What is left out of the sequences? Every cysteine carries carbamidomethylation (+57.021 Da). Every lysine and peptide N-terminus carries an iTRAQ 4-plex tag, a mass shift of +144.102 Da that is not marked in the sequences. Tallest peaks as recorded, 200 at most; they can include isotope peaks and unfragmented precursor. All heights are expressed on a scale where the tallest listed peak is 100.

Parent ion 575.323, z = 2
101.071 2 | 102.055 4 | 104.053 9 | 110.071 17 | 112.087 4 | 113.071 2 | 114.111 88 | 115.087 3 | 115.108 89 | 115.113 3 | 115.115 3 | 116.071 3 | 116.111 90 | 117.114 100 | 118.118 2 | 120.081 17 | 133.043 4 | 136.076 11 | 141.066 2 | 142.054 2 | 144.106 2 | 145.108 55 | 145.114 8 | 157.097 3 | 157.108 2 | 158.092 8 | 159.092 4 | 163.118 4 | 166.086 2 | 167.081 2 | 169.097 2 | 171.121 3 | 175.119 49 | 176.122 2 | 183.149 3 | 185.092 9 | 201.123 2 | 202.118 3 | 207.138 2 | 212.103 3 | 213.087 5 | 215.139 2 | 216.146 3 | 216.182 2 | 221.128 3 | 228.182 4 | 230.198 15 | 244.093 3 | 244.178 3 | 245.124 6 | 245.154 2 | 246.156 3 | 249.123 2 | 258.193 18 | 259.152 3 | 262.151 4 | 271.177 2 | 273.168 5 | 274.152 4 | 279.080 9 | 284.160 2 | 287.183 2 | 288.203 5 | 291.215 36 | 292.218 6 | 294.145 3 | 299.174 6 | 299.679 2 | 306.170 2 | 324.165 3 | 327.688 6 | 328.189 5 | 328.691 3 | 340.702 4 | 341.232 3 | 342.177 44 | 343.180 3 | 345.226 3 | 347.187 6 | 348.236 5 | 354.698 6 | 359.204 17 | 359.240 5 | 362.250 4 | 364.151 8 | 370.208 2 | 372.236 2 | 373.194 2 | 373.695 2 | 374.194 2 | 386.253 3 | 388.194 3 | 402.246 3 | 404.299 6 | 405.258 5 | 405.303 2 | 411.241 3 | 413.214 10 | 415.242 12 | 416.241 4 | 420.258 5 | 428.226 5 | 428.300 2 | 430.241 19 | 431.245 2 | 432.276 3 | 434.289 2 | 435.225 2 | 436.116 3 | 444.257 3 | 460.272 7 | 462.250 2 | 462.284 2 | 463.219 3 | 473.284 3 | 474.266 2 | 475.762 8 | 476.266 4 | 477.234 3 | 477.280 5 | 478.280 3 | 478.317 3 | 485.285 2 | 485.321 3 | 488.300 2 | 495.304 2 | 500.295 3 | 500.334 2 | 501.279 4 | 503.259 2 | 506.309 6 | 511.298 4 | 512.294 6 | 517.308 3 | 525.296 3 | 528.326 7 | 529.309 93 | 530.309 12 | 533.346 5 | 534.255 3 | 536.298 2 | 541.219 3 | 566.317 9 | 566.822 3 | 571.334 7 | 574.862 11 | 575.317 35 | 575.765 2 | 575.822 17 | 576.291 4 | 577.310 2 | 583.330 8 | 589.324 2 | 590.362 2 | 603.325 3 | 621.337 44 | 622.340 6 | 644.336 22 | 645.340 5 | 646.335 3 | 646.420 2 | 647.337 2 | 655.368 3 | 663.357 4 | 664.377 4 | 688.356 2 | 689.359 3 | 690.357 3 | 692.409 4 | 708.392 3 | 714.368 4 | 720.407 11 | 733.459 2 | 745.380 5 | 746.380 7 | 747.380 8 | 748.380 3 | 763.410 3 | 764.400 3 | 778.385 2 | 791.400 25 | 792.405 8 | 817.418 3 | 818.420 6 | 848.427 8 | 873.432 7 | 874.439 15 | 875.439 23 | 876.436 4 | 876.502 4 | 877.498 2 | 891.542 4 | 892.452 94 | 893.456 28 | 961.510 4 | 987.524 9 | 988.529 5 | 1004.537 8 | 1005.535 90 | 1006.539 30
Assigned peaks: 175.119 (y1 +R), 262.151 (y2 +S), 359.204 (y3 +P), 430.241 (y4 +A), 529.309 (y5 +V), 644.336 (y6 +D), 791.400 (y7 +F), 892.452 (y8 +T), 258.193 (b1 +I), 359.240 (b2 +T), 506.309 (b3 +F), 621.337 (b4 +D), 720.407 (b5 +V), 157.108 (y1-18), 158.092 (y1-17), 245.124 (y2-17), 342.177 (y3-17), 413.214 (y4-17), 511.298 (y5-18), 874.439 (y8-18), 341.232 (b2-18), 488.300 (b3-18), 603.325 (b4-18), 230.198 (a1), 478.317 (a3), 692.409 (a5), 566.317 (precursor-18^2), 157.097 (int PS-28), 167.081 (int PS-18), 169.097 (int AP), 185.092 (int PS), 221.128 (int TF-28), 249.123 (int TF), 364.151 (int TFD), 463.219 (int TFDV), 112.087 (imm(R-17)), 120.081 (imm(F)), 145.108 (intact tag), 114.111 (reporter ion), 115.108 (reporter ion), 115.113 (reporter ion), 115.115 (reporter ion), 116.111 (reporter ion), 117.114 (reporter ion), 118.118 (reporter ion M+1), 176.122 (y1 M+1), 343.180 (y3-17 M+1), 431.245 (y4 M+1), 530.309 (y5 M+1), 566.822 (precursor-18^2 M+1), 622.340 (b4 M+1), 645.340 (y6 M+1), 792.405 (y7 M+1), 893.456 (y8 M+1)
Suggested sequence: ITFDVAPSR
Estimated probability: 0.99
Modifications: only the fixed ones | Molecular formula: C49[13C]3H84N13[15N]O15 | Monoisotopic mass: 1148.6312 Da | Intensity explained: 58% | From protein: BOS complex subunit NOMO1 (Nomo1, Q6GQT9) | Residues: 292-300 | Neutral mass: 1148.631 Da

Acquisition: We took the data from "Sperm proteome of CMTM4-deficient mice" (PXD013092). Sample organism: Mus musculus. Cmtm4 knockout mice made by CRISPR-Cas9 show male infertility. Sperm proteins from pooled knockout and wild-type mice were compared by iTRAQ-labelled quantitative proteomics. Cleaved with trypsin. Source instrument: Q Exactive.